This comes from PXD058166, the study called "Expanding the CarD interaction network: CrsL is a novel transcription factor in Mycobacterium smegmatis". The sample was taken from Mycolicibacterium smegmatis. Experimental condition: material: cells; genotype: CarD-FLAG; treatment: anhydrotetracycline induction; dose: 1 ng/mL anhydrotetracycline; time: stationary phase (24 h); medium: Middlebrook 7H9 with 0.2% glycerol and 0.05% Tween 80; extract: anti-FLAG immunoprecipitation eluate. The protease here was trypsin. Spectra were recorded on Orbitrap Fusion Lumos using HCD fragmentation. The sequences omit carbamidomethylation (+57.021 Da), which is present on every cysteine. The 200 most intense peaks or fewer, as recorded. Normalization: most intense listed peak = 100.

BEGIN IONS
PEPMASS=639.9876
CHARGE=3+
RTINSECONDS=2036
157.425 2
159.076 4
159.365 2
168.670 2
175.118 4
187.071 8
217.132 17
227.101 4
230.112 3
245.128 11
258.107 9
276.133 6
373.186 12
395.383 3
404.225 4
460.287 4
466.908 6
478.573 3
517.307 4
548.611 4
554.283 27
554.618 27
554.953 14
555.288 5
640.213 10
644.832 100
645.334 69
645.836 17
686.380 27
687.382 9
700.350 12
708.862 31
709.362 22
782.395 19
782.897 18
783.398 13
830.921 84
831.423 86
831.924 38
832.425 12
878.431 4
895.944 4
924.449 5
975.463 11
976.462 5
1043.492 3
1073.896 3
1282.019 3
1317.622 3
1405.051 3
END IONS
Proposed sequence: AGEPFQPYARDPETLAR
Confidence in the match: 90%
Modifications: none
Chemical formula: C85H128N24O27
Theoretical neutral mass: 1916.9381 Da
Explained intensity: 89%
Organism: Mycolicibacterium smegmatis
Observed mass: 1916.941 Da
Order taken from the database: A1-E3, P7-D11, P12-E13, T14-A16
Annotation: GE-CO internal (159.076), y1 (175.118), GE internal (187.071), PF-CO internal (217.132), EP internal (227.101), a3 (230.112), PF internal (245.128), b3 (258.107), FQ internal (276.133), PFQ internal (373.186), y4 (460.287), y14+++ (554.283), y14+++ 13C (554.618), y14+++ 13C2 (554.953), y14+++ 13C3 (555.288), y11++ (644.832), y11++ 13C (645.334), y11++ 13C2 (645.836), y6 (686.380), y6 13C (687.382), y12-NH3++ (700.350), y12++ (708.862), y12++ 13C (709.362), y13++ (782.395), y13++ 13C (782.897), y13++ 13C2 (783.398), y14++ (830.921), y14++ 13C (831.423), y14++ 13C2 (831.924), y14++ 13C3 (832.425)